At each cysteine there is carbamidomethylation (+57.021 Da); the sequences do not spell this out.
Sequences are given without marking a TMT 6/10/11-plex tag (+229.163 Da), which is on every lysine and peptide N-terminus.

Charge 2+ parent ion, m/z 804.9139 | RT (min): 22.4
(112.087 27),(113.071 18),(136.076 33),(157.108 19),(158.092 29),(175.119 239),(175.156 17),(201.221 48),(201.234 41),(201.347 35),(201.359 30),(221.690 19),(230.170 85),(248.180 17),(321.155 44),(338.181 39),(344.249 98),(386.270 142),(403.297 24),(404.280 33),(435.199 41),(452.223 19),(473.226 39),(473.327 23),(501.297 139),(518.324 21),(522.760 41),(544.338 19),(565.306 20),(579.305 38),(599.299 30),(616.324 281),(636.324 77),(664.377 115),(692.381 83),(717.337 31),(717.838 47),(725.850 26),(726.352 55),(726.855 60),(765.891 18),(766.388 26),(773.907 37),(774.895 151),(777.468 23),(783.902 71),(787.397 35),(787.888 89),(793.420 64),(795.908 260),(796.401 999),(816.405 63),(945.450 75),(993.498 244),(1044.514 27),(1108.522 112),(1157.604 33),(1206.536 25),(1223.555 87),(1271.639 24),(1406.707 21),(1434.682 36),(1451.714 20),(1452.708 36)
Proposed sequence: RDDAEEVLNYR, near certain, 99%
Molecular formula: C65[13C]4H110N19[15N]O24
Error: +1.6 ppm
Explained intensity: 73%
Cleavages seen: 9 of 10
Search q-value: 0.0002
From protein: Fic family protein (E8L03_10890, A0ABX6NKT3)
Taxon: Oceanidesulfovibrio marinus
Observed mass: 1607.813 Da
Identified fragments: 175.119 y1 | 338.181 y2 | 452.223 y3 | 565.306 y4 | 664.377 y5 | 793.420 y6 | 993.498 y8 | 1108.522 y9 | 1223.555 y10 | 386.270 b1 | 501.297 b2 | 616.324 b3 | 816.405 b5 | 945.450 b6 | 473.226 b6^2 | 1044.514 b7 | 522.760 b7^2 | 1157.604 b8 | 579.305 b8^2 | 1271.639 b9 | 636.324 b9^2 | 157.108 y1-H2O | 158.092 y1-NH3 | 321.155 y2-NH3 | 435.199 y3-NH3 | 1206.536 y10-NH3 | 599.299 b3-NH3 | 795.908 p-H2O^2 | 796.401 p-NH3^2 | 112.087 imm. R-NH3 | 136.076 imm. Y | 230.170 cleaved tag

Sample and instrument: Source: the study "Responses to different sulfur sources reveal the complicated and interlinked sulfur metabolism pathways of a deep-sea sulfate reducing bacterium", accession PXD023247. Organism(s): Oceanidesulfovibrio marinus. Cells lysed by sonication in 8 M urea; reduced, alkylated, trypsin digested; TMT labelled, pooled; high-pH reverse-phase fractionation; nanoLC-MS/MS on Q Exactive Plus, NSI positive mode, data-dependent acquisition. The sample: run type: fraction series; strain: CS1; material: cells. The proteins underwent trypsin digestion. The spectra come from Q Exactive Plus, and fragmentation was by HCD.